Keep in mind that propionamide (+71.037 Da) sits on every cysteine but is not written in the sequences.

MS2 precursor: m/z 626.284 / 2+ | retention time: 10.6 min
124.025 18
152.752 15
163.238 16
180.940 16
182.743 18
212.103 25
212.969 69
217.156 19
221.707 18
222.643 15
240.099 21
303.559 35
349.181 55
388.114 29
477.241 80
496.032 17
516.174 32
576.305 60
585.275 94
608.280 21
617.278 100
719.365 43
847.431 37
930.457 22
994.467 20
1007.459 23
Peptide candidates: {"QEM(ox)QE(me)VQSSR": 0.90}
Modifications: oxidation on M3 and methylation on E5; Molecular formula: C48H82N16O21S; Explained intensity: 54%; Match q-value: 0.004; Residues whose order the peaks leave open: Q1-E2, S8-R10
Peak labels: 617.28 is precursor-H2O++, 477.24 is y(4), 576.31 is y(5), 349.18 is y(3), 719.37 is y(6), 847.43 is y(7), 516.17 is b(4)-NH3, 388.11 is b(3)-NH3, 930.46 is y(8)-CH4SO, 240.10 is b(2)-H2O, 994.47 is y(8)

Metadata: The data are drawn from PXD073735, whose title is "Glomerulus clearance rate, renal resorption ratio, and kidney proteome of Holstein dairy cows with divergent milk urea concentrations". Source species: Bos taurus. Experimental condition: strain: German Holstein; material: kidney cortex and medulla; medium: total mixed ration, 15% crude protein. The protease used was trypsin. Recorded on Q Exactive HF.